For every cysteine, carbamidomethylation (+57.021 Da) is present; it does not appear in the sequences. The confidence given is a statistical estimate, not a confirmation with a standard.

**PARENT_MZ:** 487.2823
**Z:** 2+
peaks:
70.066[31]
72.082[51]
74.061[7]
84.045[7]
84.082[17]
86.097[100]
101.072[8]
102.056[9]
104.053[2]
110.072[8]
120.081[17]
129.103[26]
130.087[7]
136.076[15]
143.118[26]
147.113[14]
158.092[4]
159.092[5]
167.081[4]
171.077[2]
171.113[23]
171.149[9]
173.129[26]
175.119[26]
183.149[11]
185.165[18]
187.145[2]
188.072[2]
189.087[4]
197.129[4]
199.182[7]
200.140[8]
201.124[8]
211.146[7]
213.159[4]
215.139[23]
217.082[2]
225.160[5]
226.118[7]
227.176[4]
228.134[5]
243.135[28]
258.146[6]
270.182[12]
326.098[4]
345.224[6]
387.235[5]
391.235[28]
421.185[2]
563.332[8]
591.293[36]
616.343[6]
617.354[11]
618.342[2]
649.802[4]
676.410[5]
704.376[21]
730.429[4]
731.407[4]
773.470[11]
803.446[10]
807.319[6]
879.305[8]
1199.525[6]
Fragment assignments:
175.119	y1 +R
421.185	y3 +MD
591.293	y5 +GL
704.376	y6 +I
803.446	y7 +V
171.113	b2 +GI
270.182	b3 +V
158.092	y1-NH3
143.118	a2
72.082	immonium V
86.097	immonium L/I
104.053	immonium M
Assignment: GIVIGLMDR (98%)
Modifications: none; Formula: C42H76N12O12S; Error: +7.6 ppm; Share of listed intensity explained: 39%; Backbone bonds with an ion: 5 of 8; Protein: Vacuolar protein sorting-associated protein 35 (SMACR_01064, A0A8S8ZM29); Species: Sordaria macrospora; Order taken from the database: G1-I2, G5-L6, M7-D8

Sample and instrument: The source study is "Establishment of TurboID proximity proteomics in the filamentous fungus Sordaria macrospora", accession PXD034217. Derived from Sordaria macrospora. Conditions of this sample: material: mycelium; medium: Sordaria Westergaard's medium with 50 nM biotin and 40 mg/L arginine; time: 4 days growth; treatment: biotin boost 10 µM, 30 min; extract: biotin affinity purification (Strep-Tactin). Proteolysis: trypsin. Instrument | Q Exactive HF. Peaks come from MaxQuant's processed lists, in which most multiply charged fragments are given as 1+.